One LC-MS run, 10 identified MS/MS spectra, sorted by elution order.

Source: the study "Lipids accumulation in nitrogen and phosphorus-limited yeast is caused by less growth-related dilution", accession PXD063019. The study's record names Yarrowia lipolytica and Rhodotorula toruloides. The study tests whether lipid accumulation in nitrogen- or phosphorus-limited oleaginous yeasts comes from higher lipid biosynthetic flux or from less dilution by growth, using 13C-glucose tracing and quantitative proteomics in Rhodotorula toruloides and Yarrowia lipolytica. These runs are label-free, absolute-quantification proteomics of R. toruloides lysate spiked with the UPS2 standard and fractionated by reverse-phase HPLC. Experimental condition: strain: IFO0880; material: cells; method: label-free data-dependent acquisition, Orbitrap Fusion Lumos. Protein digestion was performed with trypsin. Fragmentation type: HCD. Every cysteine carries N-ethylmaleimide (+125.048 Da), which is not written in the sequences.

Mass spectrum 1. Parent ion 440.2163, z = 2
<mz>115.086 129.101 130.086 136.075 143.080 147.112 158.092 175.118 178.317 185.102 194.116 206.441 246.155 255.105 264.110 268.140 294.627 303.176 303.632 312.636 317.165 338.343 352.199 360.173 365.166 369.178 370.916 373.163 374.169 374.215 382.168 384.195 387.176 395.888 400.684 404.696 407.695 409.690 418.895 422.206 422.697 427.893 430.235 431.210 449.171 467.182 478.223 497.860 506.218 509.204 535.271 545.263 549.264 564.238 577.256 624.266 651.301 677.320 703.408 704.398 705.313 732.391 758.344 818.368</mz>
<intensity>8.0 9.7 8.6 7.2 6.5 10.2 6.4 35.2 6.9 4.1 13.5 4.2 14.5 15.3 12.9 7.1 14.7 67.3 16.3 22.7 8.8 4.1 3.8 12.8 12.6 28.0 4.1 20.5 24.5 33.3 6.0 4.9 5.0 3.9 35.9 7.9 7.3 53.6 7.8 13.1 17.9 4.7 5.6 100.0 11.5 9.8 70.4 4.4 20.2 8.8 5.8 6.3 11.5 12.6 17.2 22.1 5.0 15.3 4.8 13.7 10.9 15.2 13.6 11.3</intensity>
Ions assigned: p-H2O++ (431.210); a5 (478.223); y3 (303.176); y1 (175.118); y4 (374.215); y7++ (369.178); y6++ (312.636); y6 (624.266); b5 (506.218); b6 (577.256); y6-H2O++ (303.632); y5-H2O++ (255.105); a8 (677.320); y2 (246.155); y5++ (264.110); y7-H2O++ (360.173); b8 (705.313); y5-H2O (509.204); a2 (115.086); y8++ (404.696); b2 (143.080); y1-NH3 (158.092)
Call: AALPEAGAR + an aluminium ion in place of three protons (+23.958 Da) (site open)
Confidence: 0.90

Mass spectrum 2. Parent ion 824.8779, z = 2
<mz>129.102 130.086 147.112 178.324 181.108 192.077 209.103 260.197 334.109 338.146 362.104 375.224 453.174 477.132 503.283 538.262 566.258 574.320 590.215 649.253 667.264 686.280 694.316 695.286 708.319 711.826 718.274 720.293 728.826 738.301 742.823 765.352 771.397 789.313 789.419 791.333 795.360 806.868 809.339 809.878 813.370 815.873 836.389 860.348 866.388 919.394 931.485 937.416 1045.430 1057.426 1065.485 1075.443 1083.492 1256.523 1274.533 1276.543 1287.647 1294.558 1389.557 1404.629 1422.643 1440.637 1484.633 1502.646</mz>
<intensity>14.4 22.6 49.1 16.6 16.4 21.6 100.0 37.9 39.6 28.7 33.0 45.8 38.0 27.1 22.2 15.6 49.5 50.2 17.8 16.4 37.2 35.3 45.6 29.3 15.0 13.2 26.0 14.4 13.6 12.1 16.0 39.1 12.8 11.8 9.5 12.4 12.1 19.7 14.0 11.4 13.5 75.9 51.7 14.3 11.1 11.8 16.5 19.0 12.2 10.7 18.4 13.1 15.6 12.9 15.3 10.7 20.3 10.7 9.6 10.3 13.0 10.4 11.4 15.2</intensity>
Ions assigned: b2 (209.103); p-H2O++ (815.873); y5 (574.320); y1 (147.112); y3 (375.224); a3 (334.109); y2 (260.197); b13-H2O++ (686.280); b3 (362.104); b13++ (695.286); b4 (477.132); b6 (718.274); y1-NH3 (130.086); y4 (503.283); y12 (1287.647); b5 (590.215); y9 (931.485); a2 (181.108); b14-H2O++ (742.823); b12 (1274.533); b14 (1502.646); y1-H2O (129.102); b8 (860.348); y13-H2O++ (711.826); b10 (1075.443); y13-H2O (1422.643); b12-H2O (1256.523); y7-H2O (771.397); b7 (789.313); b14-H2O (1484.633); b10-H2O (1057.426); b13 (1389.557)
Call: AHEDIQAASQAQDIK + an aluminium ion in place of three protons (+23.958 Da) (site open)
Confidence: 0.90

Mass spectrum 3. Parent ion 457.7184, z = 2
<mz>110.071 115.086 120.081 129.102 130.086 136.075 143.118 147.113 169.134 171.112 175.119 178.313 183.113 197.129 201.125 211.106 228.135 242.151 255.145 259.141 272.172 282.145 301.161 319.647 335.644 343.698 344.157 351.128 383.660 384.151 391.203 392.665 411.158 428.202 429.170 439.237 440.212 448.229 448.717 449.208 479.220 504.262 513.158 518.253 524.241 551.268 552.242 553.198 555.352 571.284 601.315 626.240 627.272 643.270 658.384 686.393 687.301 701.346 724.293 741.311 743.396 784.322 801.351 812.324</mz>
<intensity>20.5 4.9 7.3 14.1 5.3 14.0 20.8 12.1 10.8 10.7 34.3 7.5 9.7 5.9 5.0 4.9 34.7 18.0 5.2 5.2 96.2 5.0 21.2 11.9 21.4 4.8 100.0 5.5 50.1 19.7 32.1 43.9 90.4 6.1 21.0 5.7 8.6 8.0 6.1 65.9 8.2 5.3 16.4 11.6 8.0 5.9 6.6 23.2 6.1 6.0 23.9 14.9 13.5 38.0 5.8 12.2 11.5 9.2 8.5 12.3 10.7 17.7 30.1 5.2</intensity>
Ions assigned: y5++ (344.157); y2 (272.172); y3 (411.158); p-NH3++ (449.208); y6-NH3++ (392.665); b5 (643.270); b2 (228.135); y1 (175.119); b3 (391.203); y6 (801.351); y5-NH3++ (335.644); y6-NH3 (784.322); b5-NH3 (626.240); imm(Y) (136.075); y5 (687.301); y4 (524.241); p-H2O++ (448.717); y2-NH3 (255.145); b2-NH3 (211.106)
Call: INYIDPR, carrying an aluminium ion in place of three protons (+23.958 Da) at an undetermined site
Confidence: 0.90

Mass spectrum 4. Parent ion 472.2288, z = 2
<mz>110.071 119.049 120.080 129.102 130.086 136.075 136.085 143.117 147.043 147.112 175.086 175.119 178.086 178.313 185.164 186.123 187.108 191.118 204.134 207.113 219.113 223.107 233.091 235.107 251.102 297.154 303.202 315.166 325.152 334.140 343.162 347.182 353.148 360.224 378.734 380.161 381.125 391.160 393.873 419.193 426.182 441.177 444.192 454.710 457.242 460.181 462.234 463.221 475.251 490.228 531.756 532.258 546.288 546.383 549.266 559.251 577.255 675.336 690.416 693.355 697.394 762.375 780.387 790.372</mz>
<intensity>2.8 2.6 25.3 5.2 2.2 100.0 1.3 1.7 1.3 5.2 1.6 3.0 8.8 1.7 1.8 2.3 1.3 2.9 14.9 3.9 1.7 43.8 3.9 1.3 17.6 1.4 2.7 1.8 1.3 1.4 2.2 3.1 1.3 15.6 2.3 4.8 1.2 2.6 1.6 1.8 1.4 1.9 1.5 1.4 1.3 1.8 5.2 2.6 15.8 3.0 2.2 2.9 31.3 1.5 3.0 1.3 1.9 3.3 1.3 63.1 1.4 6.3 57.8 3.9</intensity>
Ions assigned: imm(Y) (136.075); y7 (693.355); y8 (780.387); a2 (223.107); y6 (546.288); imm(F) (120.080); b2 (251.102); y5 (475.251); y4 (360.224); y2 (204.134); y8-H2O (762.375); y1 (147.112); y1-H2O (129.102); b3-H2O (380.161); internal-SF-CO (207.113); b2-H2O (233.091); y7++ (347.182); internal-FA-CO (191.118); y3 (303.202); p-H2O++ (463.221); internal-FADG (391.160); y2-H2O (186.123); y1-NH3 (130.086); internal-ADGV (343.162); internal-FA (219.113); internal-FAD (334.140); internal-SF (235.107); y5-H2O (457.242); y2-NH3 (187.108)
Call: YSFADGVGK
Confidence: 0.99
Chemical formula: C43H62N10O14
Calculated monoisotopic mass: 942.4447 Da

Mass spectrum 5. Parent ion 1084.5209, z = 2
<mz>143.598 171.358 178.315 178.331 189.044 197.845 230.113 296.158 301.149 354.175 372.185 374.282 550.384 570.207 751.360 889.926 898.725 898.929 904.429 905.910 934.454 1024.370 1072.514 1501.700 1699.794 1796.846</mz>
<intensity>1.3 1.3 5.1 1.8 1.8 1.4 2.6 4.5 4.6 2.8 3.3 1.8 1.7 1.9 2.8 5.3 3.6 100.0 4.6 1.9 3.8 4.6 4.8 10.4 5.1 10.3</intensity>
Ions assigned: y19++ (898.929); y16 (1501.700); y19 (1796.846); y19-H2O++ (889.926); y18 (1699.794); y11 (1072.514); y9 (904.429); b4 (301.149); internal-PPT (296.158); y20++ (934.454); b5 (372.185); b5-H2O (354.175); y16++ (751.360); b3 (230.113)
Call: SAAAAPPTPSTGSPAPGSSGSAWR
Confidence: 0.90
Chemical formula: C92H142N28O33
Calculated monoisotopic mass: 2167.0294 Da

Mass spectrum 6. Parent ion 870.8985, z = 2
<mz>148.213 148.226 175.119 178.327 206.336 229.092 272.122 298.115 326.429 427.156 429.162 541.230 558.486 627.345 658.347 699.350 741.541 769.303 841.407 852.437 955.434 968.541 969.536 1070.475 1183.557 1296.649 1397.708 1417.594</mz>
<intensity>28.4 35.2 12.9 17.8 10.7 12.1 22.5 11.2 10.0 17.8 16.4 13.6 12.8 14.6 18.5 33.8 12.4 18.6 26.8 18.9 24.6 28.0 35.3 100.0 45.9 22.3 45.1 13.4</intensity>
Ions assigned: y9 (1070.475); y10 (1183.557); y7 (841.407); y8 (955.434); y11 (1296.649); b4-H2O (427.156); b5-NH3 (541.230); y1 (175.119); b2 (229.092); b3-H2O (298.115)
Call: NNSELLN(+0.98)NFGNYANR
Confidence: 0.85
Not ruled out: NNSELLNN(+0.98)FGNYANR (0.10)
The peaks do not settle the modification site.
Chemical formula: C73H109N23O27
Calculated monoisotopic mass: 1739.7863 Da

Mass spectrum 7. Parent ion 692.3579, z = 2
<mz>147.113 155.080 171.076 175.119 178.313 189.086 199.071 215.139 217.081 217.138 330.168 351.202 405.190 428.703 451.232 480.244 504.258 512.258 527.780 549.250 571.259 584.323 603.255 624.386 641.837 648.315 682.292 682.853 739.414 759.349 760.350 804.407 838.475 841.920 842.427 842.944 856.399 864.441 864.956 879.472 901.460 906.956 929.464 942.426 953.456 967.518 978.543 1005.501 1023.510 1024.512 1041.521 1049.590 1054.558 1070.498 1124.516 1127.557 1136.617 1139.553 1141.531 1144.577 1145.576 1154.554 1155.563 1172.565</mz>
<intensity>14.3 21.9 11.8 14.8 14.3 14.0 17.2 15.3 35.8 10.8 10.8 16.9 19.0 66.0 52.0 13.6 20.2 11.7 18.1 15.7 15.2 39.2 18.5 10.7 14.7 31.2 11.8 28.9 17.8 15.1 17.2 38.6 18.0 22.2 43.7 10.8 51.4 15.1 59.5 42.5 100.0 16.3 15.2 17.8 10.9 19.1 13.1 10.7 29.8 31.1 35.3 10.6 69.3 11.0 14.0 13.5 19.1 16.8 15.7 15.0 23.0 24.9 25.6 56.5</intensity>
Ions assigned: y9 (1054.558); y10++ (584.323); b2 (217.081); y8 (967.518); y9++ (527.780); y7 (838.475); y6 (739.414); b2-H2O (199.071); b7 (760.350); y11++ (641.837); y1 (147.113); a2 (189.086); b10 (1124.516); b3 (330.168); y5 (624.386)
Call: TDISEVDHLNIK
Confidence: 0.99
Chemical formula: C59H98N16O22
Calculated monoisotopic mass: 1382.7042 Da

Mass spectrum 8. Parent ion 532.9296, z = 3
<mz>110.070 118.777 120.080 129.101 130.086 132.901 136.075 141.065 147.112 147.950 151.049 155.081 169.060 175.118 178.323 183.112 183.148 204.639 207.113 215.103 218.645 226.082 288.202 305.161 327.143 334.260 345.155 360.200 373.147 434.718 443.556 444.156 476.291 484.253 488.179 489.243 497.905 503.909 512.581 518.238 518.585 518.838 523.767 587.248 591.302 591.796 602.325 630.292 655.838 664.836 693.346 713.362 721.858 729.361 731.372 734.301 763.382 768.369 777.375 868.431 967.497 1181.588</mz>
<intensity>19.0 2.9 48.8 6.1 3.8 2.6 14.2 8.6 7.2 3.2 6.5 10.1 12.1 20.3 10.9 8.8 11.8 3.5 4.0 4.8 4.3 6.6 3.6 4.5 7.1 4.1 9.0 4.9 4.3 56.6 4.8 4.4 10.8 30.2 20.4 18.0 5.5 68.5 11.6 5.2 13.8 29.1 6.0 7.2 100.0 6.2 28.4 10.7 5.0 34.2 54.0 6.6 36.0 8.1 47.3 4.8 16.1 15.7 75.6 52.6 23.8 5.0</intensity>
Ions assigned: y10++ (591.302); y7++ (434.718); y12++ (693.346); y7 (868.431); imm(F) (120.080); y6 (731.372); y13++ (721.858); y11++ (664.836); y8++ (484.253); y5 (602.325); y8 (967.497); y1 (175.118); imm(H) (110.070); y4 (489.243); y14++ (763.382); b7 (630.292); b2 (155.081); internal-T(-18.01)GGF (345.155); internal-T(-18.01)G (141.065); b8 (729.361); y6-H2O (713.362); y10 (1181.588); y3 (360.200); internal-DV (215.103)
Call: AT(-18.01)GGFDVVHEIENAR
Confidence: 0.90
Chemical formula: C69H105N21O23
Calculated monoisotopic mass: 1595.7692 Da

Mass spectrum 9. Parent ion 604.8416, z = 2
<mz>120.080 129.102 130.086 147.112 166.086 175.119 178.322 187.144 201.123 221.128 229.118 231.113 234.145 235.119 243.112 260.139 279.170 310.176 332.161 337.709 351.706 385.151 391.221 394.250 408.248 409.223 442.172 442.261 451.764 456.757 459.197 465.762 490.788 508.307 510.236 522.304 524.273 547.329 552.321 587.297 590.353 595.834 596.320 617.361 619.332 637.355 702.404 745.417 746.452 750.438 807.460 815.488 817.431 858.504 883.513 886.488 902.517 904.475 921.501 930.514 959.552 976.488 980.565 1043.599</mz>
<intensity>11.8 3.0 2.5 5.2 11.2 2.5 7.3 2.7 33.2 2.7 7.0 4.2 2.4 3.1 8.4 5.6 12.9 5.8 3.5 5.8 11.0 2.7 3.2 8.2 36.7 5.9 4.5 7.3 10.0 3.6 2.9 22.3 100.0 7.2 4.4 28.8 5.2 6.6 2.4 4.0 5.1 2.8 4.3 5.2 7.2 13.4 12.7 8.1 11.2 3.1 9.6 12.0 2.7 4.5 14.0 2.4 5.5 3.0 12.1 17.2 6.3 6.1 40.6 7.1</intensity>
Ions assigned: y8++ (490.788); y8 (980.565); a2 (201.123); b9++ (522.304); b8++ (465.762); b8 (930.514); y7 (883.513); y2 (279.170); internal-PHRPTI (702.404); imm(F) (120.080); y6 (746.452); y1 (166.086); y7++ (442.261); b5 (619.332); b9 (1043.599); b2 (229.118); y9++ (547.329); b7++ (409.223); a8 (902.517); y5 (590.353); b8-H2O++ (456.757); internal-PHR (391.221); internal-PH (235.119); p-H2O++ (595.834); b7 (817.431)
Call: DLPHRPTILF
Confidence: 0.99
Chemical formula: C57H89N15O14
Calculated monoisotopic mass: 1207.6713 Da

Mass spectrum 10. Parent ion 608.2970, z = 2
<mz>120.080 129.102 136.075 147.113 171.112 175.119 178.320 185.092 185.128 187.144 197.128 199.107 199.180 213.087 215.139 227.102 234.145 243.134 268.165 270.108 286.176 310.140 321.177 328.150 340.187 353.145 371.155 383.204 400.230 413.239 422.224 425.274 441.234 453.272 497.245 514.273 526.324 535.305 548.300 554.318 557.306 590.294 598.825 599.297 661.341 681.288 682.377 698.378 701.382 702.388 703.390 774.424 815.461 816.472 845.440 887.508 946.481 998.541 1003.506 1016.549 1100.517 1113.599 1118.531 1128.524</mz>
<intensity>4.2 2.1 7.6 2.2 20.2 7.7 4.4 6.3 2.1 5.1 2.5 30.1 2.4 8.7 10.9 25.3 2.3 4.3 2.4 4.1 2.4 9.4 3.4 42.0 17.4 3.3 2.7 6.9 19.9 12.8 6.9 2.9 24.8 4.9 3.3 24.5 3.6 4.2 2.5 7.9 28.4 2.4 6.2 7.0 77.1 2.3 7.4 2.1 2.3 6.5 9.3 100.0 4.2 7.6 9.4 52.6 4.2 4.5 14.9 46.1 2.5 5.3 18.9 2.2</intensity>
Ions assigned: y10 (1118.531); y9 (1003.506); y7 (845.440); b2 (213.087); imm(Y) (136.075); y6 (682.377); p-H2O++ (599.297); y4 (422.224); a2 (185.092); imm(F) (120.080); y8 (946.481); y5 (535.305); b3 (270.108); y3 (321.177); b4-H2O (353.145); b4 (371.155); y10-H2O (1100.517); b6 (681.288); y2 (234.145); y1 (147.113); y1-H2O (129.102)
Call: PDGTYFITSSK
Confidence: 0.99
Chemical formula: C55H82N12O19
Calculated monoisotopic mass: 1214.5819 Da